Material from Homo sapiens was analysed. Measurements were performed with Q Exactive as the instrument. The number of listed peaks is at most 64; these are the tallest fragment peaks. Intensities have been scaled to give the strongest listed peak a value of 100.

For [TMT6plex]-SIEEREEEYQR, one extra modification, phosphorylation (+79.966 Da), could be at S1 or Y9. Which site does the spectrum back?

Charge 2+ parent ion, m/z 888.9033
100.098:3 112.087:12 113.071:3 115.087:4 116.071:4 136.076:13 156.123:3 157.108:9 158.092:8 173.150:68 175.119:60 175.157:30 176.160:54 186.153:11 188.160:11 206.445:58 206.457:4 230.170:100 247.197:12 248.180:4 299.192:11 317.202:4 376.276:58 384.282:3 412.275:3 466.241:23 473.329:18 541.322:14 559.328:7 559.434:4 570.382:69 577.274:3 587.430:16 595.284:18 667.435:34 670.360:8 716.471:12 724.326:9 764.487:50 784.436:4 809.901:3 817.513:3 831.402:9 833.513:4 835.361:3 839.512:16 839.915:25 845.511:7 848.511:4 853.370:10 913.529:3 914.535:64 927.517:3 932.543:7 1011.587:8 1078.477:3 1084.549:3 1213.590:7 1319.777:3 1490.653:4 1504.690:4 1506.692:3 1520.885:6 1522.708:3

It sits on S1: [TMT6plex]-S[Phospho]IEEREEEYQR. The signal assigned to y(3) at 466.241, y(4) at 595.284 and y(6) at 853.370 is compatible with S1 and not with Y9.

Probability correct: 99%
Explained peaks: 230.17: intact tag, 175.12: y(1), 839.92: parent-H3PO4^2+, 466.24: y(3), 595.28: y(4), 541.32: b(3)-H3PO4, 136.08: immonium Y, 112.09: immonium R-NH3, 853.37: y(6), 157.11: y(1)-H2O, 724.33: y(5), 670.36: b(4)-H3PO4, 158.09: y(1)-NH3, 1213.59: b(8)-H3PO4, 1084.55: b(7)-H3PO4, 412.28: b(2)-H3PO4, 577.27: y(4)-H2O, 835.36: y(6)-H2O